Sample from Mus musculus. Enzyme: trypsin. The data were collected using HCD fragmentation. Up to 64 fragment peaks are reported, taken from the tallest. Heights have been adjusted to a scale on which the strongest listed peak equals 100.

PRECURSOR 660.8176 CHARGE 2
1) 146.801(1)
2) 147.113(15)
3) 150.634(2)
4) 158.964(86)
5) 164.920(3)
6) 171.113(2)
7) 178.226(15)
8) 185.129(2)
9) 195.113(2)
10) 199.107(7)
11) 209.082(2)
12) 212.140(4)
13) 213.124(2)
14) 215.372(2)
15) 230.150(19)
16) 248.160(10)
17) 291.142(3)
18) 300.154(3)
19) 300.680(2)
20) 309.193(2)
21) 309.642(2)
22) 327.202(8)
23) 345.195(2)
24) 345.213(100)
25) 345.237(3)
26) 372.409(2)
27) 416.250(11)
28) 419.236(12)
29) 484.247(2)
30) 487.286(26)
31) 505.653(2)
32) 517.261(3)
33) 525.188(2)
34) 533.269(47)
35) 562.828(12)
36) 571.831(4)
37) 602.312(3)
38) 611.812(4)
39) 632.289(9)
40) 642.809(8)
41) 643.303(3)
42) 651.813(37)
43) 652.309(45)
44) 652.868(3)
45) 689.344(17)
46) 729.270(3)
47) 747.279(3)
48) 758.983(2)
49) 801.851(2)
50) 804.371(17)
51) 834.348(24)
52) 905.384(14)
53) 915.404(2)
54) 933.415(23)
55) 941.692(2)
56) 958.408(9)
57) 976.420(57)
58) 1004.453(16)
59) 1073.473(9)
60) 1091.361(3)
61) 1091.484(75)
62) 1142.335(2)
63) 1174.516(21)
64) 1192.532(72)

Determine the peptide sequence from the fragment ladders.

The precursor sits at m/z 660.8176 with charge 2+, so the neutral mass is 1319.621 Da.

In the y series, reading runs from the C-terminus and begins at water plus a proton (19.018):
y1 147.113: +128.095 = K
y2 248.160: +101.047 = T
y3 345.213: +97.053 = P
y4 416.250: +71.037 = A
y5 487.286: +71.036 = A
y6 602.312: +115.026 = D
y7 689.344: +87.032 = S
y8 804.371: +115.027 = D
y9 933.415: +129.044 = E
y10 1004.453: +71.038 = A
y11 1091.484: +87.031 = S
y12 1192.532: +101.048 = T
Intact peptide (MH+) less the final y ion: 128.10 = K

b series (read from the N-terminus; start 1.007, a proton):
b2 230.150: +229.143 = perhaps K + T (order unknown)
b ion 517.261: +287.111 = perhaps T + W (order unknown)
b ion 632.289: +115.028 = D
b ion 834.348: +202.059 = perhaps A + M, or D + S (order unknown)
b ion 905.384: +71.036 = A
b ion 976.420: +71.036 = A
b ion 1073.473: +97.053 = P
b ion 1174.516: +101.043 = T
Mass difference, last b ion to MH+ minus H2O: 128.10 = K

The peptide that matches is KTSAEDSDAAPTK, with a calculated mass of 1319.620 Da.

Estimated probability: 99%
Fragment assignments: 147.11 [y1+] | 248.16 [y2+] | 345.21 [y3+] | 416.25 [y4+] | 487.29 [y5+] | 602.31 [y6+] | 689.34 [y7+] | 804.37 [y8+] | 933.42 [y9+] | 1004.45 [y10+] | 1091.48 [y11+] | 1192.53 [y12+] | 230.15 [b2+] | 517.26 [b5+] | 632.29 [b6+] | 834.35 [b8+] | 905.38 [b9+] | 976.42 [b10+] | 1073.47 [b11+] | 1174.52 [b12+] | 327.20 [y3-H2O+] | 915.40 [y9-H2O+] | 212.14 [b2-H2O+] | 213.12 [b2-NH3+] | 300.15 [b3-NH3+] | 958.41 [b10-H2O+] | 651.81 [precursor-H2O++] | 652.31 [precursor-NH3++] | 171.11 [int(PT-CO)] | 199.11 [int(PT)]